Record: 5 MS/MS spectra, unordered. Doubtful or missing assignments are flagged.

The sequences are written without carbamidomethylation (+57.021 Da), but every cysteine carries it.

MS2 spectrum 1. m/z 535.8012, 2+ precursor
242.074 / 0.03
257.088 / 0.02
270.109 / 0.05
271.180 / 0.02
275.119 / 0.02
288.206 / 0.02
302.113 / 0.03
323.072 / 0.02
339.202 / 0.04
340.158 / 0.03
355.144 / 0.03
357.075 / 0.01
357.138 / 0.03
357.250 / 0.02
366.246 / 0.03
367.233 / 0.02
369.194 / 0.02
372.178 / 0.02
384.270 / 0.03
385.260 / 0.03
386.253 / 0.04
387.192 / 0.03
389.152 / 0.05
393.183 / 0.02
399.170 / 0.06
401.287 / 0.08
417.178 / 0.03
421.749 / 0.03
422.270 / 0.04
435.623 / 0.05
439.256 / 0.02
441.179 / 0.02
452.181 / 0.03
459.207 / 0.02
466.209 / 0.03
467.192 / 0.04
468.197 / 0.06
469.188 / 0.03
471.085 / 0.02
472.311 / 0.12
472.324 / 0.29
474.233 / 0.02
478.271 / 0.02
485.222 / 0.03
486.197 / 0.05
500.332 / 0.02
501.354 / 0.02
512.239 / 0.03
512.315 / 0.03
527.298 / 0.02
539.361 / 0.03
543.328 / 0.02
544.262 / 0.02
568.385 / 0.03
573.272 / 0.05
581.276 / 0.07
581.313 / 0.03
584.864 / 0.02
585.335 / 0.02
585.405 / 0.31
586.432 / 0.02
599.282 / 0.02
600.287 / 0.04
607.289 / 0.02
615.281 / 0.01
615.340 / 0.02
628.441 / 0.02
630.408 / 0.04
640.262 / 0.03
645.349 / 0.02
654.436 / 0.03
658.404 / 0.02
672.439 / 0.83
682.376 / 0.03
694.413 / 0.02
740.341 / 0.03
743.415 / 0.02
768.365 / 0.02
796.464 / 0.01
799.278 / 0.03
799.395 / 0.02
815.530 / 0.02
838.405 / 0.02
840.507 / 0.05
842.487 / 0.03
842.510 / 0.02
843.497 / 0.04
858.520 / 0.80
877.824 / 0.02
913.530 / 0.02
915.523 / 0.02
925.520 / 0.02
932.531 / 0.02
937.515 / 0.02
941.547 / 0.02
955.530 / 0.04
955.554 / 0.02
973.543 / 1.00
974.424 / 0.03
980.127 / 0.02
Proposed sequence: PDWSIALLR - 99%
Calculated mass: 1069.5920 Da | Explained intensity: 63% | Cleavages seen: 7 of 8 | Source protein: UDP-glucose 4-epimerase (galE, P09147) | Observed mass: 1069.588 Da | Specificity: one end was not made by the enzyme
Annotation: 271.180 is y(2)-NH3; 288.206 is y(2); 302.113 is DW internal; 399.170 is b(3); 401.287 is y(3); 472.324 is y(4); 478.271 is y(8)-H2O 2+; 486.197 is b(4); 527.298 is prec-NH3 2+; 568.385 is y(5)-NH3; 581.276 is b(5)-H2O; 585.405 is y(5); 599.282 is b(5); 654.436 is y(6)-H2O; 672.439 is y(6); 840.507 is y(7)-H2O; 858.520 is y(7); 955.530 is y(8)-H2O; 973.543 is y(8)

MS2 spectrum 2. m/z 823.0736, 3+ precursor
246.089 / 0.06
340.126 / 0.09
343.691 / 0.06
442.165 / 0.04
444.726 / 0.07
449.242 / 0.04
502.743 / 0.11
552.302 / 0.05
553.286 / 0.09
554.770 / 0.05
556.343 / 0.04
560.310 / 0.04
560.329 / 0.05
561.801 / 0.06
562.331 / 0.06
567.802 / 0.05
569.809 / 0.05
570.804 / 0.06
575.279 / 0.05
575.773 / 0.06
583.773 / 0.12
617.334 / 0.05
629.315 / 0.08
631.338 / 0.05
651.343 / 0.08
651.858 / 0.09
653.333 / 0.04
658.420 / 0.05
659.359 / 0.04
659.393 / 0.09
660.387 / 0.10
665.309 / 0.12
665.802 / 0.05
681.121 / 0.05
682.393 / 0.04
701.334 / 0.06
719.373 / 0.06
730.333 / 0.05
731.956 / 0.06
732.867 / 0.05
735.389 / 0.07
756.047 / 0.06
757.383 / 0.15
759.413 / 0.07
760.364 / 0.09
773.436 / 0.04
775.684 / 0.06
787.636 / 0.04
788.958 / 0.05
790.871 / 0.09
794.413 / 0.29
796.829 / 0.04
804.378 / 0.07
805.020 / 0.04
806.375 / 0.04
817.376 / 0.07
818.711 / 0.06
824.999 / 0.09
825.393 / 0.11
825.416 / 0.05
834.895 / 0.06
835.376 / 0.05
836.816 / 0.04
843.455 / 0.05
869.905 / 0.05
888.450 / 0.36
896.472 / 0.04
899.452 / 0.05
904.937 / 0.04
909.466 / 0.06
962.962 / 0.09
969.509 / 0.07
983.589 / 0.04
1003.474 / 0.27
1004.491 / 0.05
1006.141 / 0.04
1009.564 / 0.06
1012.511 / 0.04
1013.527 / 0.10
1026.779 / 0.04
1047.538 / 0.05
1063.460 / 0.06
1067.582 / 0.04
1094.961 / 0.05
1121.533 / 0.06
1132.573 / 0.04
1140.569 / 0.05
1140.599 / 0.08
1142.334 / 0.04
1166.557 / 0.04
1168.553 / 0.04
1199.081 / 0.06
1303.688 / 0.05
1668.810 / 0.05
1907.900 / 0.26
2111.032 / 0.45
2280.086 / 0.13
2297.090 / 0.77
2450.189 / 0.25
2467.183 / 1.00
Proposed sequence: AVGESVQKPLEYYDNN[Deamidated]VNGTLR - 45%; else AVGESVQKPLEYYDN[Deamidated]NVNGTLR - 25%; else AVGESVQKPLEYYDNNVN[Deamidated]GTLR - 25%
Source protein: UDP-glucose 4-epimerase (galE, P09147) | Observed mass: 2466.199 Da
Annotation for the first candidate: 444.726 is y(8) 2+; 560.310 is y(5); 569.809 is b(11) 2+; 583.773 is y(10) 2+; 651.343 is b(12) 2+; 653.333 is b(7)-H2O; 659.393 is y(6); 665.309 is y(11) 2+; 732.867 is b(13) 2+; 757.383 is y(7)-NH3; 834.895 is y(14) 2+; 888.450 is y(8); 896.472 is b(9); 904.937 is b(16) 2+; 962.962 is y(16) 2+; 1003.474 is y(9); 1009.564 is b(10); 1012.511 is y(17) 2+; 1166.557 is y(10); 1668.810 is y(14); 1907.900 is b(17); 2111.032 is y(18); 2280.086 is y(20)-NH3; 2297.090 is y(20)

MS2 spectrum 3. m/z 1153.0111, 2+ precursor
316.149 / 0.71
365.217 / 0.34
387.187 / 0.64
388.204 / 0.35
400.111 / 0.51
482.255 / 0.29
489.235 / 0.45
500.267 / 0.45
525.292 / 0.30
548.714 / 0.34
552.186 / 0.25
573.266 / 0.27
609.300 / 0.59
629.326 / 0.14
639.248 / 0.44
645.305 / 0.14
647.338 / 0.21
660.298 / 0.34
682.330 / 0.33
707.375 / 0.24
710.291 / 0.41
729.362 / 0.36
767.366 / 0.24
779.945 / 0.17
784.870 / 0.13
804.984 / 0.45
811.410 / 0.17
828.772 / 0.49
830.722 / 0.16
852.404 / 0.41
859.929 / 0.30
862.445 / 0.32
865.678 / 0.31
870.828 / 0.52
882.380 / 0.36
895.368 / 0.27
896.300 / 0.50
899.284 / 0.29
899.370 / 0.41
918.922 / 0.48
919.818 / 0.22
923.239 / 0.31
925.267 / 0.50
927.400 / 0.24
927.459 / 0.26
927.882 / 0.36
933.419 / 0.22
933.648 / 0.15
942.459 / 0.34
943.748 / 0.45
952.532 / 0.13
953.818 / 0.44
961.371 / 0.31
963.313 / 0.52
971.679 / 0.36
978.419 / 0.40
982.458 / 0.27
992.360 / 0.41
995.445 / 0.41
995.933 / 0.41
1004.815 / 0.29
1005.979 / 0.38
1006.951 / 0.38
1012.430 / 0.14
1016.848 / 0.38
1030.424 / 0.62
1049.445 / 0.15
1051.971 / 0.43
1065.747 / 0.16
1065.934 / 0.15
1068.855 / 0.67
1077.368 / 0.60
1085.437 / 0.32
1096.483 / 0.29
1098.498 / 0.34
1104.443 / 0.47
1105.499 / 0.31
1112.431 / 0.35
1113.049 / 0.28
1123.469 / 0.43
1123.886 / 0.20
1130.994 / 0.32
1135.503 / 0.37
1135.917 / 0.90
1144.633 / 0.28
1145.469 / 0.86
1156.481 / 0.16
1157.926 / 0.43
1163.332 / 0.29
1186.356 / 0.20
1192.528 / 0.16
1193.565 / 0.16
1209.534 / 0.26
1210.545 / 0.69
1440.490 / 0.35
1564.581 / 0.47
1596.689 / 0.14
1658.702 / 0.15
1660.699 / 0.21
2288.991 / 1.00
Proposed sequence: DSLAIFGNDYPTEDGTGVRDY - 99%
Calculated mass: 2304.0182 Da | Explained intensity: 16% | Cleavages seen: 11 of 20 | Source protein: UDP-glucose 4-epimerase (galE, P09147) | Observed mass: 2304.008 Da | Specificity: one end was not made by the enzyme
Annotation: 316.149 is b(3); 387.187 is b(4); 482.255 is b(5)-H2O; 500.267 is b(5); 609.300 is y(5); 629.326 is b(6)-H2O; 647.338 is b(6); 767.366 is y(7); 882.380 is y(8); 933.419 is b(9); 995.445 is y(18) 2+; 1051.971 is y(19) 2+; 1096.483 is b(10); 1192.528 is y(11)-NH3; 1193.565 is b(11); 1209.534 is y(11); 1658.702 is y(15)

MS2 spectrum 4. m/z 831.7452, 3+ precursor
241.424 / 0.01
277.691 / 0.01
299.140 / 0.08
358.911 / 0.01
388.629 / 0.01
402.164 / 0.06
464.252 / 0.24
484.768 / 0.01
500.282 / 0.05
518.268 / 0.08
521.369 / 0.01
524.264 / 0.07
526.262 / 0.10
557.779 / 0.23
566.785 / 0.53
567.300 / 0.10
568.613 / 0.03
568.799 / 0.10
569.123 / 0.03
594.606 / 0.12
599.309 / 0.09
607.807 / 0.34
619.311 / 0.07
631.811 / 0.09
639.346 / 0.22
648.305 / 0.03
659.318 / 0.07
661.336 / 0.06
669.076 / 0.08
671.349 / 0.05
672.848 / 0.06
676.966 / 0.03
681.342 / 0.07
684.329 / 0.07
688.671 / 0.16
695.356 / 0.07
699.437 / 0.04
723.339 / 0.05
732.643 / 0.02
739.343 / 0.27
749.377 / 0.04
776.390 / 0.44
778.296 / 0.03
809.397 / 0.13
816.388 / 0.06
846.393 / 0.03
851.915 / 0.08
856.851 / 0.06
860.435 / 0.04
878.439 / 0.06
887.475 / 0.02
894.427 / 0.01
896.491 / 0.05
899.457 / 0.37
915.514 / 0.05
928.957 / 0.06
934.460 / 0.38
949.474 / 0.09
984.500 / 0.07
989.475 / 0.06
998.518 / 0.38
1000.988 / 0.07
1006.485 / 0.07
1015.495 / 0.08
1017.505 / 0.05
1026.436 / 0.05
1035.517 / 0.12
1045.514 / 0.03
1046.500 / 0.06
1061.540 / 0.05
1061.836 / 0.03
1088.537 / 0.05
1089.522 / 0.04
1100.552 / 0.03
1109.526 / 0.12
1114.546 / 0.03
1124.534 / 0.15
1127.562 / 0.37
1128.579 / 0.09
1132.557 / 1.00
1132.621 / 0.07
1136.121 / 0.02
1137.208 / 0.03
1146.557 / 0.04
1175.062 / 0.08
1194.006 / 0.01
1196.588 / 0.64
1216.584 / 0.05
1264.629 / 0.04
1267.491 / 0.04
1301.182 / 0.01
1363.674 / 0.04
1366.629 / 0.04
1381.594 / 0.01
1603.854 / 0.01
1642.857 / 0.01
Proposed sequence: GDQPKIPYVESFPTGTPQSPYGK - 99%
Calculated mass: 2492.2224 Da | Explained intensity: 63% | Cleavages seen: 11 of 22 | Source protein: UDP-glucose 4-epimerase (galE, P09147) | Observed mass: 2492.214 Da | Specificity: one end was not made by the enzyme
Annotation: 464.252 is y(4); 518.268 is y(10) 2+; 526.262 is b(5); 557.779 is y(11)-H2O 2+; 566.785 is y(11) 2+; 607.807 is b(11) 2+; 631.811 is y(12)-NH3 2+; 639.346 is b(6); 661.336 is y(6)-H2O; 681.342 is b(12) 2+; 723.339 is PYVESF internal; 739.343 is y(14)-H2O 2+; 776.390 is y(7); 899.457 is b(8); 934.460 is y(9); 984.500 is y(18) 2+; 998.518 is b(9); 1006.485 is b(19)-H2O 2+; 1015.495 is b(19) 2+; 1017.505 is y(10)-H2O; 1035.517 is y(10); 1088.537 is y(20)-NH3 2+; 1114.546 is y(11)-H2O; 1127.562 is b(10); 1132.557 is y(11); 1196.588 is b(11)-H2O

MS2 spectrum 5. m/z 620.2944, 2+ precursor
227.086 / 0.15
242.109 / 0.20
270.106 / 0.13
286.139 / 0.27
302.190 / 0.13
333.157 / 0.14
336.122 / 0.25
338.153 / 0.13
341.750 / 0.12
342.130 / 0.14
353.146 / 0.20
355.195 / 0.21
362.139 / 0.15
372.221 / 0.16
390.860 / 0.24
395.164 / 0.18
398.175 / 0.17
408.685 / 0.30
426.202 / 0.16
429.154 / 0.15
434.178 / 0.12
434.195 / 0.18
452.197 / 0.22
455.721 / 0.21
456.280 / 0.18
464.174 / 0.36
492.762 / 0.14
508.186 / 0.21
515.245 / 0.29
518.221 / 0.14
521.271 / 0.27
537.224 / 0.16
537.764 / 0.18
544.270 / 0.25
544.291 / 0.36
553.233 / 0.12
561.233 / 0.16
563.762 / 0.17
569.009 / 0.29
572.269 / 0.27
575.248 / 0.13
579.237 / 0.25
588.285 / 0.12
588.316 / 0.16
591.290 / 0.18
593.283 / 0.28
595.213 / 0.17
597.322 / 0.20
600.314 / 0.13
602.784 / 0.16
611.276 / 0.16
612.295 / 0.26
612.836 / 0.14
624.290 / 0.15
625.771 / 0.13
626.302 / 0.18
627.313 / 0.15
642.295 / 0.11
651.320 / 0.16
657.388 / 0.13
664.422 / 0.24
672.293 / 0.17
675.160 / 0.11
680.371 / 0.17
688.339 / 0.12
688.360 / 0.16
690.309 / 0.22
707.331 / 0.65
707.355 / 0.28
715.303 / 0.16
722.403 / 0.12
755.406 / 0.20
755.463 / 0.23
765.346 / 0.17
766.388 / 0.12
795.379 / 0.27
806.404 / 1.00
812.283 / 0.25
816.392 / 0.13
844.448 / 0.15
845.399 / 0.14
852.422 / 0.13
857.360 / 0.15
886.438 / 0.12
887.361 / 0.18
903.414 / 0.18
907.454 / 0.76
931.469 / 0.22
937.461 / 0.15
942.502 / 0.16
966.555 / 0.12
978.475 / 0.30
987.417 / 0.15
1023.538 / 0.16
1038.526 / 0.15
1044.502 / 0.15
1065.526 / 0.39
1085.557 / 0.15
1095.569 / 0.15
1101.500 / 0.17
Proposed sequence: SSSATVYGDQPK - 99%
Calculated mass: 1238.5779 Da | Explained intensity: 24% | Cleavages seen: 7 of 11 | Source protein: UDP-glucose 4-epimerase (galE, P09147) | Observed mass: 1238.574 Da | Specificity: one end was not made by the enzyme
Annotation: 355.195 is y(3)-NH3; 372.221 is y(3); 434.195 is b(5); 464.174 is YGDQ internal; 515.245 is b(6)-H2O; 544.270 is y(5); 690.309 is y(6)-NH3; 707.331 is y(6); 806.404 is y(7); 907.454 is y(8); 978.475 is y(9); 1065.526 is y(10)

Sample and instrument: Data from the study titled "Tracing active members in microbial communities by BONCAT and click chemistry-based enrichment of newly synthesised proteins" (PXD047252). The study's record names Saccharomyces cerevisiae and Escherichia coli str. K-12 substr. W3110. Conditions of this sample: extract: newly synthesised protein eluate (amino acid-blocked streptavidin beads). Enzyme used for proteolysis: trypsin. Mass spectrometer: Bruker Daltonics timsTOF series.